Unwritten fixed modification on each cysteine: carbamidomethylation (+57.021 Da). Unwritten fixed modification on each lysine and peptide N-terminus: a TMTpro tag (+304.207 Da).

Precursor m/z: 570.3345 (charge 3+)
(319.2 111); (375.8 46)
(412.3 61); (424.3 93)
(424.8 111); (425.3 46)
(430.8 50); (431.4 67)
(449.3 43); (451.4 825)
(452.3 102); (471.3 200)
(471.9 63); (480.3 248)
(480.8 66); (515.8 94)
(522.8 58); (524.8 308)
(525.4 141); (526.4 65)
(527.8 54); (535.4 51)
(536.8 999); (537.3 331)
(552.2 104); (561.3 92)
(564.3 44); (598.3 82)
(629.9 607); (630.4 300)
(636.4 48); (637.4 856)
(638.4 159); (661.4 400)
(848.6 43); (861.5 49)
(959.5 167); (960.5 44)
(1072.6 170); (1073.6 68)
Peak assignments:
- 319.2: y2^2+
- 375.8: y3^2+
- 449.3: a2
- 451.4: y1
- 452.3: y1 M+1
- 471.3: b8-H2O^2+
- 480.3: b8^2+
- 515.8: y7-H2O^2+
- 524.8: y7^2+
- 527.8: b9-H2O^2+
- 536.8: b9^2+
- 564.3: precursor-H2O^3+
- 629.9: b10^2+
- 636.4: y10-H2O^2+
- 637.4: y2
- 638.4: y2 M+1
- 661.4: b4
- 959.5: b8
- 960.5: b8 M+1
- 1072.6: b9
- 1073.6: b9 M+1
First choice: DGALPGSGLWK - very likely
PTMs: only the fixed ones | Chemical formula: C66[13C]14H127N15[15N]4O21 | Calculated monoisotopic mass: 1707.9805 Da | Share of listed intensity explained: 75% | Backbone bonds with an ion: 4 of 10 | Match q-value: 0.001 | Measured neutral mass: 1707.982 Da | Order not fixed by the main ion series: D1-L4, P5-G8

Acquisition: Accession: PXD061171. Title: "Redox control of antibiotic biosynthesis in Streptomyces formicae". The sample was prepared from Streptomyces formicae. Recorded for this sample: material: whole-cell biomass; medium: SFM agar; time: 5 days growth. enzyme=trypsin. Fragmentation by CID; spectra measured on Orbitrap Eclipse. Fragment tolerance: 0.5 m/z.